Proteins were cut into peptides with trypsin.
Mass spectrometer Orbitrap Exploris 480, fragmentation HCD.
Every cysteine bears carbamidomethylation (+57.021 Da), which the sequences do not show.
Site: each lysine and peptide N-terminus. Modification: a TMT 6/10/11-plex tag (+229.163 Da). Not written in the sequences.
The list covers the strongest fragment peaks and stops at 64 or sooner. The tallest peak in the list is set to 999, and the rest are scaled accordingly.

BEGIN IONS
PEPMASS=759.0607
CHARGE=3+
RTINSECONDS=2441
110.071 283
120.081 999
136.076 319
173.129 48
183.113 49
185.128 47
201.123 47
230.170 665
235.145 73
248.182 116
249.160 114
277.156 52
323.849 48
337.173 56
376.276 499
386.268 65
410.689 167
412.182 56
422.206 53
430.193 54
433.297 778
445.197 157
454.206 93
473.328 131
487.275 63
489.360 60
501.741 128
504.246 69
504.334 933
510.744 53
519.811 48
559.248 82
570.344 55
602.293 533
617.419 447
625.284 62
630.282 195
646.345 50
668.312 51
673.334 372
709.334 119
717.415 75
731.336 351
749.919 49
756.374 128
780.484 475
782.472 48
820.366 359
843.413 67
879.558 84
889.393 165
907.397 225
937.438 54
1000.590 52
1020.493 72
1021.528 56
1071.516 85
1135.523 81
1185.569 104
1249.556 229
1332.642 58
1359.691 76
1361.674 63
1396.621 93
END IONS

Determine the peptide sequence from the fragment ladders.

Neutral mass 2274.160 Da (precursor m/z 759.0607, 3+).

y ladder (C-terminus first), start = water + proton (19.018):
y1 376.276: +357.258 = K(+229.16)
y2 433.297: +57.021 = G
y3 504.334: +71.037 = A
y4 617.419: +113.085 = L/I
y5 780.484: +163.065 = Y
y6 879.558: +99.074 = V
Interval from the last y ion to the full peptide (MH+): 1395.61 = a gap of unknown composition

b ladder (N-terminus first), start = proton (1.007):
b? 487.275: +486.268 = a gap that could be A + W, or E + Q, after taking off the terminal +229.16
b? 602.293: +115.018 = D
b? 673.334: +71.041 = A
b? 820.366: +147.032 = M(+15.99)
b? 907.397: +87.031 = S
b? 1020.493: +113.096 = L/I
b? 1135.523: +115.030 = D
b? 1249.556: +114.033 = maybe N, or G + G
b? 1396.621: +147.065 = F

So far the sequence reads <gap 486.268>DAM(+15.99)SLD<gap 114.033>FVYLAGK, with masses in place of the unread parts. Any L could be I.

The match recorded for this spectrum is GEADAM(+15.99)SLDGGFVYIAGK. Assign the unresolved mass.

486.268 = (+229.16)-GEA (calculated 486.264)
114.033 = GG (calculated 114.043)
Its calculated mass is 2274.161 Da, and the precursor gives 2274.160.

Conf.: confident
Interpreted peaks:
120.081,imm(F)
136.076,imm(Y)
173.129,int(SL-28)
183.113,int(SL-18)
185.128,int(IA)
201.123,int(SL)
230.170,cleaved tag
249.160,int(YI-28)
277.156,int(YI)
376.276,y1
433.297,y2
487.275,b3
504.334,y3
602.293,b4
617.419,y4
673.334,b5
756.374,b6-64
780.484,y5
820.366,b6
879.558,y6
889.393,b7-18
907.397,b7
1020.493,b8
1071.516,b9-64
1135.523,b9
1249.556,b11
1396.621,b12